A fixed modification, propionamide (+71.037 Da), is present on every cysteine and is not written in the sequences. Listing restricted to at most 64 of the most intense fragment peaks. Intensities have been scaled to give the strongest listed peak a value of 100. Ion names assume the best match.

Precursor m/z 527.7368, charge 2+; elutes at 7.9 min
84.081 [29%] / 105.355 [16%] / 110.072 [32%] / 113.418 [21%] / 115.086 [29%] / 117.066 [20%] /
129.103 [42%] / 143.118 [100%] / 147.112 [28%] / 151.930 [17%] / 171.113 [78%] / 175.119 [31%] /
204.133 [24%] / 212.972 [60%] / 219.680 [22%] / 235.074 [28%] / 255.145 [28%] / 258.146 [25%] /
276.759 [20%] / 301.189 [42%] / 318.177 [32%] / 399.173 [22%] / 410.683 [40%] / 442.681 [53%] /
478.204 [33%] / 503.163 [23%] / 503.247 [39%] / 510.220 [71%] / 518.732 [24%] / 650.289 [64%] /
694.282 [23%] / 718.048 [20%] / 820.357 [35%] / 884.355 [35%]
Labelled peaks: a2 = 143.118; b2 = 171.113; y6 = 650.289; y8++ = 442.681; y1-H2O = 129.103; y8-CH4SO++ = 410.683; y8-CH4SO = 820.357; y8 = 884.355; y9++ = 478.204; y3 = 318.177; immonium K-NH3 = 84.081; int(SM(+15.99)) = 235.074; y1 = 147.112; b3 = 258.146; parent-H2O++ = 518.732; y2 = 204.133; y7++ = 399.173
Match: VASM(+15.99)M(+15.99)ANNGK 99%
Modifications: oxidation on M4 and oxidation on M5
Monoisotopic mass: 1053.4583 Da
Intensity explained: 57%
Cleavages seen: 7 of 9
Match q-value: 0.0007
From protein: Phospholipase B-like 1 (PLBD1, Q9GL30)
Location: 325-334
Protein's organism: Bos taurus
Residues the ladder does not order: M5-N7

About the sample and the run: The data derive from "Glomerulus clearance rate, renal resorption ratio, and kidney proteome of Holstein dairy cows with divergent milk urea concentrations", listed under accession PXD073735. The origin of the sample is Bos taurus. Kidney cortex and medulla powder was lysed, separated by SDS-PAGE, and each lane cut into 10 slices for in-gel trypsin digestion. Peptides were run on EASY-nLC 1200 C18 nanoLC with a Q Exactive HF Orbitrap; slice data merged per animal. The sample: strain: German Holstein; material: kidney cortex and medulla; medium: total mixed ration, 15% crude protein. Protease for the digest: trypsin. Note that the instrument was Q Exactive HF.